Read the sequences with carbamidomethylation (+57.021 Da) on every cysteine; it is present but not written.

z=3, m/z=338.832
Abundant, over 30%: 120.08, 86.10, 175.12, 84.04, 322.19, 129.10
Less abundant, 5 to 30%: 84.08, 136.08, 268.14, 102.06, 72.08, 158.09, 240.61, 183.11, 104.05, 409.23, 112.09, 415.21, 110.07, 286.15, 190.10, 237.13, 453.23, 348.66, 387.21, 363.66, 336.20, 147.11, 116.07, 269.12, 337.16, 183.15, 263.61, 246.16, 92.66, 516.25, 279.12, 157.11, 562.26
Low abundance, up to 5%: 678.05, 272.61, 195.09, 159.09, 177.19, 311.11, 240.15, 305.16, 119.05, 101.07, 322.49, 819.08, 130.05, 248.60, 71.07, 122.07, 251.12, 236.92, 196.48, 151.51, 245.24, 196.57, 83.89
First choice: ERFEMFR
Certainty: 0.98
Modified residues: none
Bonds covered: 4 of 6
Organism: Homo sapiens
Order not shown by the fragments: E1-R2, F3-E4
Peaks accounted for: 175.12 y1; 322.19 y2; 453.23 y3; 286.15 b2; 562.26 b4; 157.11 y1-H2O; 158.09 y1-NH3; 305.16 y2-NH3; 268.14 b2-H2O; 269.12 b2-NH3; 415.21 b3-H2O; 102.06 a1; 84.04 imm(E-H2O); 104.05 imm(M); 112.09 imm(R-NH3); 120.08 imm(F)

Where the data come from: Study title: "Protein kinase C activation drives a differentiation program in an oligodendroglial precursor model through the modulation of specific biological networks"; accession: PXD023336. Sample species: Homo sapiens. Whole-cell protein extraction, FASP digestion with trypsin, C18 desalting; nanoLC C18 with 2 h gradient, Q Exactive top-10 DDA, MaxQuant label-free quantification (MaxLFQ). The sample: strain: MO3.13 oligodendroglial cell line; material: cells; treatment: untreated control; medium: DMEM high glucose with 10% FBS. The protease used was trypsin. Fragmentation was carried out by HCD, with Q Exactive as the instrument.